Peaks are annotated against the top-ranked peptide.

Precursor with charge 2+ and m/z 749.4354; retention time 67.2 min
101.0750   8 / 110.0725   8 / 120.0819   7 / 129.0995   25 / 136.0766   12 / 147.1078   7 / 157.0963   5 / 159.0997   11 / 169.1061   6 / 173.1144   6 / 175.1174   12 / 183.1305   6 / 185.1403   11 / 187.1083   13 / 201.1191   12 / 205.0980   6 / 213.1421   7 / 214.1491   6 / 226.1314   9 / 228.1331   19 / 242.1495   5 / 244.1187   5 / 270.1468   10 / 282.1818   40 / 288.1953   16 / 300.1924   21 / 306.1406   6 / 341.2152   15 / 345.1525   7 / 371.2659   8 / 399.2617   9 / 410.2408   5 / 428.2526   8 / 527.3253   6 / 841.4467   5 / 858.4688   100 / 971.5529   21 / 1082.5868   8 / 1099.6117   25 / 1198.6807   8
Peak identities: 175.12 is y1; 187.11 is b2; 228.13 is internal VQ; 242.15 is internal QI; 282.18 is b3-H2O; 300.19 is b3; 371.27 is a4; 399.26 is b4; 428.25 is internal SLVQ; 841.45 is y7-NH3; 858.47 is y7; 971.55 is y8; 1082.59 is y9-NH3; 1099.61 is y9; 1198.68 is y10
Assignment: VSLVQIPSKEELR (confidence 99%)
Mods: none | Chemical formula: C66H116N18O21 | Calculated mass: 1496.8562 Da | Precursor mass error: +0.0 ppm | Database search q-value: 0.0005 | Precursor neutral mass: 1496.856 Da

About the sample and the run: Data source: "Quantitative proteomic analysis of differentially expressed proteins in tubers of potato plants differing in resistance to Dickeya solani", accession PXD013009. Source species: Solanum tuberosum. The sample: material: tuber tissue. Digestion of the proteins employed trypsin. Which instrument? Q Exactive.